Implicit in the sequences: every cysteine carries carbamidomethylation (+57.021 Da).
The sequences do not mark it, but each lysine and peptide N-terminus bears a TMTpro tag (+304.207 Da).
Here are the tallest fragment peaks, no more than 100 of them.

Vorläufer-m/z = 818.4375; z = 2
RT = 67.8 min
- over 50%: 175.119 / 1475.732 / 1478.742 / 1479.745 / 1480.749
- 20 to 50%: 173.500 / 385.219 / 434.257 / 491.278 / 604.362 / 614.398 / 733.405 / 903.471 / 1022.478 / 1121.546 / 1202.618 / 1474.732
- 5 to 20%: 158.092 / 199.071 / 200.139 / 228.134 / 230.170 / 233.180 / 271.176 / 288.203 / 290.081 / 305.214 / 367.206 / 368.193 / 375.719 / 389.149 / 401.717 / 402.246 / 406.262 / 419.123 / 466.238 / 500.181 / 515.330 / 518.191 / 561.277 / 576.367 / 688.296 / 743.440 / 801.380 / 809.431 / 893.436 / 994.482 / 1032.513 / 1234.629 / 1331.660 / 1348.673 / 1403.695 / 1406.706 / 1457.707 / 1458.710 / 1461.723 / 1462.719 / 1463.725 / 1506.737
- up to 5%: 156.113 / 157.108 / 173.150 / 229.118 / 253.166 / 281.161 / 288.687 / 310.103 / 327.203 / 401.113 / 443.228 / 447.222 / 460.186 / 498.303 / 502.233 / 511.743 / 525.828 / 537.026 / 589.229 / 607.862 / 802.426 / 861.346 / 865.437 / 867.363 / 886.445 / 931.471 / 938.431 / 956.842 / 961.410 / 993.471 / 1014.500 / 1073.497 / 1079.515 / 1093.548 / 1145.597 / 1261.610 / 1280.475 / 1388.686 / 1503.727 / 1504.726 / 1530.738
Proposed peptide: EGIECEVINLR 99%
Mods: only the fixed ones
Formula: C63[13C]7H119N17[15N]2O23S
Monoisotopic mass: 1634.8622 Da
Mass error: -1.1 ppm
Explained intensity: 48%
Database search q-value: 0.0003
Protein: Pyruvate dehydrogenase E1 component subunit beta, mitochondrial (Pdhb, P49432)
Neutral mass: 1634.860 Da
Residues the ladder does not order: none
Marked peaks: y1 (175.119), y2 (288.203), y3 (402.246), y4 (515.330), y5 (614.398), y6 (743.440), y7 (903.471), y8 (1032.513), y9 (1145.597), y10 (1202.618), b1 (434.257), b2 (491.278), b3 (604.362), b4 (733.405), b5 (893.436), b6 (1022.478), b7 (1121.546), b8 (1234.629), b9 (1348.673), y1-18 (157.108), y1-17 (158.092), y2-17 (271.176), y3-17 (385.219), y4-17 (498.303), y7-17 (886.445), y8-18 (1014.500), a1 (406.262), a3 (576.367), a5 (865.437), a6 (994.482), a7 (1093.548), parent-18(2+) (809.431), IN-28 internal (200.139), IN internal (228.134), EV internal (229.118), EC internal (290.081), VIN internal (327.203), CEV internal (389.149), ECE-18 internal (401.113), ECE internal (419.123), GIEC internal (460.186), CEVI internal (502.233), ECEV internal (518.191), intact tag (305.214)

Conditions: The sample originates from Rattus norvegicus. Recorded for this sample: material: whole brain. The digesting enzyme was trypsin. Mass spectrometer: Orbitrap Fusion. Fragmentation method: HCD.